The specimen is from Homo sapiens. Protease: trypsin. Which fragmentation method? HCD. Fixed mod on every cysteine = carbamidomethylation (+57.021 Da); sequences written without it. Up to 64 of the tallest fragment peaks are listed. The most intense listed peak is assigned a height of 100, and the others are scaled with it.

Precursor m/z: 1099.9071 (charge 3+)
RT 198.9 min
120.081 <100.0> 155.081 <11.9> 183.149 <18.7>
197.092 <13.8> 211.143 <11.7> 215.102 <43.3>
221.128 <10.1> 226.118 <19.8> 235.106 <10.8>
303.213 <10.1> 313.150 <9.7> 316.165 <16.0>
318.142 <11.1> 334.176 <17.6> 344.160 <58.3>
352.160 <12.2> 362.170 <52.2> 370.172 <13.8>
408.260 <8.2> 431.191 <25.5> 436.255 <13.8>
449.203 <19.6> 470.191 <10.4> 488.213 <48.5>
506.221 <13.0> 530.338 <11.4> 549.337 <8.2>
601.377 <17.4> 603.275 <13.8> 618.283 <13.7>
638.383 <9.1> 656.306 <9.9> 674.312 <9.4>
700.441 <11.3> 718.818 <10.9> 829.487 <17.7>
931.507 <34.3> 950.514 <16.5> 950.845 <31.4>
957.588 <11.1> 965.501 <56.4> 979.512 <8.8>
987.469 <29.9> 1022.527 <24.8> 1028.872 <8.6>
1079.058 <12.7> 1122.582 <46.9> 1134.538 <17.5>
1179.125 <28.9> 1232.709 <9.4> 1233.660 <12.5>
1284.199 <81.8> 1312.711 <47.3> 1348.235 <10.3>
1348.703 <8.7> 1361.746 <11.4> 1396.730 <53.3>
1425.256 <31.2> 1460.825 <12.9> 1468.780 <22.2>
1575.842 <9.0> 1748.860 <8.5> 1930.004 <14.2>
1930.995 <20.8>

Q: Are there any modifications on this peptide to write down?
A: Yes, it bears acetylation on the N-terminus.

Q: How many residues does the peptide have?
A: Peptide length = 30 residues.

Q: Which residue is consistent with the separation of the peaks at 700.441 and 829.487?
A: Here the gap is 129.046, a match for glutamate (E) with its residue mass of 129.043.

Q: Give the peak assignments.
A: 303.213 is y2, 530.338 is y4, 601.377 is y5, 700.441 is y6, 829.487 is y7, 957.588 is y8, 1232.709 is y10, 1361.746 is y11, 1460.825 is y12, 1575.842 is y13, 1930.004 is y16, 965.501 is y16(2+), 1022.527 is y17(2+), 1079.058 is y18(2+), 1122.582 is y19(2+), 1179.125 is y20(2+), 1284.199 is y22(2+), 1312.711 is y23(2+), 1348.235 is y24(2+), 1396.730 is y25(2+), 1425.256 is y26(2+), 1468.780 is y27(2+), 979.512 is y27(3+), 215.102 is b2, 362.170 is b3, 449.203 is b4, 506.221 is b5, 603.275 is b6, 674.312 is b7, 197.092 is b2-18, 344.160 is b3-18, 431.191 is b4-18, 488.213 is b5-18, 656.306 is b7-18, 334.176 is a3, 155.081 is internal GP, 183.149 is internal PI-28, 211.143 is internal PI, 226.118 is internal PQ, 235.106 is internal FS, 313.150 is internal SGPA, 436.255 is internal PAGPI, 470.191 is internal PQED, 549.337 is internal PAGPIL, 638.383 is internal PILSLN, 120.081 is immonium F, 1930.995 is y16 iso1

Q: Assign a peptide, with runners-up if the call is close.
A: [+42.0106]-ATFSGPAGPILSLNPQEDVEFQKEVAQVRK
Posterior probability: 99%
Next best: none close